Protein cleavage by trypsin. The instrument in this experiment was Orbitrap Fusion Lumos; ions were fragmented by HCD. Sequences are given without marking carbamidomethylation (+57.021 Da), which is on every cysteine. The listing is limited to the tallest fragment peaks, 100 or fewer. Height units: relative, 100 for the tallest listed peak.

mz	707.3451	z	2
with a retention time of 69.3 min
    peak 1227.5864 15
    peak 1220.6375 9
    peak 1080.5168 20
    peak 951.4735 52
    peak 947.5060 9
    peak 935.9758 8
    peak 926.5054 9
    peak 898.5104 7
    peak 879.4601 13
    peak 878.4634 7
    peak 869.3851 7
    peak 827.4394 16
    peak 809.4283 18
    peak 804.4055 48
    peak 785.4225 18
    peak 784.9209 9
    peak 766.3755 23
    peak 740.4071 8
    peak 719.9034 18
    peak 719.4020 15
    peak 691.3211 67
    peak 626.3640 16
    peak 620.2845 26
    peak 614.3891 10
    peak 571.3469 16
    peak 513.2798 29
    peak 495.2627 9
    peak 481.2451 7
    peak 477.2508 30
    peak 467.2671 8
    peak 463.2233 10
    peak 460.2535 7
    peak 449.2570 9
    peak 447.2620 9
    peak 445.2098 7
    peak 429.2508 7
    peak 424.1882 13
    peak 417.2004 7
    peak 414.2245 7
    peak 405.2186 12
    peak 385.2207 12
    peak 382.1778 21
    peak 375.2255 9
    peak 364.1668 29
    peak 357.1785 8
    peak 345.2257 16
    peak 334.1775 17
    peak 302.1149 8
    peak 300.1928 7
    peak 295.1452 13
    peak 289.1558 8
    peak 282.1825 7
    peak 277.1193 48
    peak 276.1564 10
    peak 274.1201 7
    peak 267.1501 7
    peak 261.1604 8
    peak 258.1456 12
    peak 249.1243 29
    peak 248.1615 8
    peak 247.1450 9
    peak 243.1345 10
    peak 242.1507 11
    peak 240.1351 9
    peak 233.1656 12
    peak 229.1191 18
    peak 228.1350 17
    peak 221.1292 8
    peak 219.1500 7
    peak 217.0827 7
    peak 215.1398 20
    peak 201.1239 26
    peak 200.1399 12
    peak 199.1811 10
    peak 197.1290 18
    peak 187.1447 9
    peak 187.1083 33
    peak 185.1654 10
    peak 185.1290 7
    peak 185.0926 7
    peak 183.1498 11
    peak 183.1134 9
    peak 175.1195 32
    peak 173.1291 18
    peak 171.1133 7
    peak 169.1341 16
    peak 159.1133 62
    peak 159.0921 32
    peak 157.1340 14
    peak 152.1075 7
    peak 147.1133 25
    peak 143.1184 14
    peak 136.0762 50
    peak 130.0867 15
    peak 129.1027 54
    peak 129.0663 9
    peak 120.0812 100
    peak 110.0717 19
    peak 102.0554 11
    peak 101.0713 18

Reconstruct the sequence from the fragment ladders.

In neutral form, the 2+ precursor at m/z 707.3451 has a mass of 1412.676 Da.

Take water plus a proton (19.018) as the start and read the y series from the C-terminus:
y1 175.1195: +156.1017 = R
y3 345.2257: +170.1062 = possibly A + V, or G + L/I
y4 460.2535: +115.0278 = D
y5 620.2845: +160.0310 = C(+57.02)
y6 691.3211: +71.0366 = A
y7 804.4055: +113.0844 = L/I
y8 951.4735: +147.0680 = F
y9 1080.5168: +129.0433 = E
y10 1227.5864: +147.0696 = F
Mass difference, last y ion to MH+: 186.10 = possibly W, or S + V

b series from the N-terminal end, starting value H+ (1.007):
b2 187.1083: +186.1010 = possibly S + V
b3 334.1775: +147.0692 = F
b4 463.2233: +129.0458 = E

The steps fix [gap 186.1010]FEFLACD[gap 170.1062]R, where a mass stands for residues that they leave open. L stands for leucine or isoleucine, which have the same mass.

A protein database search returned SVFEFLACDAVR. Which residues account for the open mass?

- SV: calculated 186.100, observed 186.1010
- AV: calculated 170.106, observed 170.1062
The whole peptide comes to 1412.676 Da, against 1412.676 measured.

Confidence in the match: 99%
Peak annotations: 120.0812: immonium F; 691.3211: y6; 159.1133: a2; 951.4735: y8; 804.4055: y7; 187.1083: b2; 175.1195: y1; 620.2845: y5; 1080.5168: y9; 334.1775: b3; 345.2257: y3; 1227.5864: y10; 424.1882: int. FEF; 102.0554: immonium E; 463.2233: b4; 460.2535: y4; 445.2098: b4-H2O